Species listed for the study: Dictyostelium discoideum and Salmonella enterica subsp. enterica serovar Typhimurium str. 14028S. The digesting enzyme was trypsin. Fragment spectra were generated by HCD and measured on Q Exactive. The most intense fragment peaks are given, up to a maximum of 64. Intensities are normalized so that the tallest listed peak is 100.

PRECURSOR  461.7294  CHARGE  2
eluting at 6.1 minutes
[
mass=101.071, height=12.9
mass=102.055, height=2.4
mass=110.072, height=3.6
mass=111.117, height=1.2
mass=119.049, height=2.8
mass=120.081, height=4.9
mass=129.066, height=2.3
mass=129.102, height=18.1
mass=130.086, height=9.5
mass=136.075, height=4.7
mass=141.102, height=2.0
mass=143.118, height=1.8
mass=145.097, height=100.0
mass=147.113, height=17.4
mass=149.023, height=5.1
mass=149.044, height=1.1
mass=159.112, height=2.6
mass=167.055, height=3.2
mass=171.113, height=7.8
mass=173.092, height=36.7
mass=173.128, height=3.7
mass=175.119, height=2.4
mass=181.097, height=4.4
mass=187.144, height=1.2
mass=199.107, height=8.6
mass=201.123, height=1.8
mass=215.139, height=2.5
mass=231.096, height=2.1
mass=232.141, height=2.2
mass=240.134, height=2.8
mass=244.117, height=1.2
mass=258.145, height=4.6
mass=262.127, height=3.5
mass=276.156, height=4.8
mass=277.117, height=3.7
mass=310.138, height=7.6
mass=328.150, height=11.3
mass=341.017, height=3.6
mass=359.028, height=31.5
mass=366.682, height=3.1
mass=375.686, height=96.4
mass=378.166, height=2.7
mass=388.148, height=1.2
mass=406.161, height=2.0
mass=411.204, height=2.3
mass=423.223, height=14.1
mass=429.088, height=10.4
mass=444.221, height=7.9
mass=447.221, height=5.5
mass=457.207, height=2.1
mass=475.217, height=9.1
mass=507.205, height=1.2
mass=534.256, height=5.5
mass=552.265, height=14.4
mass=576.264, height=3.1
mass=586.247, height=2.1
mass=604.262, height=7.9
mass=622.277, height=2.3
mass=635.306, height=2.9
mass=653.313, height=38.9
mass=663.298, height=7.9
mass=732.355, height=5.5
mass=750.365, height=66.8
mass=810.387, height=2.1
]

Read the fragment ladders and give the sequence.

The precursor has m/z 461.7294 and charge 2+, which gives a neutral mass of 921.444 Da.

y ladder as read from the C-terminus, with water plus a proton (19.018) as the base:
y1 147.113: +128.095 = K
y2 276.156: +129.043 = E
y3 423.223: +147.067 = F
y4 552.265: +129.042 = E
y5 653.313: +101.048 = T
y6 750.365: +97.052 = P
Mass difference, last y ion to MH+: 172.09 = a gap that could be A + T

These singly charged ions give only part of the sequence: [gap 172.09]PTEFEK.

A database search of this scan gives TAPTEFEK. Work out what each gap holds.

The gap of 172.09 is TA, calculated 172.085.
The whole peptide comes to 921.444 Da, against 921.444 measured.

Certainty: confident
Labelled peaks: 147.113 is y1 +K, 276.156 is y2 +E, 423.223 is y3 +F, 552.265 is y4 +E, 653.313 is y5 +T, 750.365 is y6 +P, 375.686 is y6^2, 411.204 is y7^2 +A, 173.092 is b2 +TA, 129.102 is y1-H2O, 130.086 is y1-NH3, 258.145 is y2-H2O, 534.256 is y4-H2O, 635.306 is y5-H2O, 732.355 is y6-H2O, 366.682 is y6-H2O^2, 145.097 is a2, 171.113 is internal PT-CO, 181.097 is internal PT-H2O, 199.107 is internal PT, 231.096 is internal TE, 277.117 is internal EF, 310.138 is internal PTE-H2O, 328.150 is internal PTE, 378.166 is internal TEF, 388.148 is internal EFE-H2O, 406.161 is internal EFE, 475.217 is internal PTEF, 507.205 is internal TEFE, 604.262 is internal PTEFE, 102.055 is Imm-E, 120.081 is Imm-F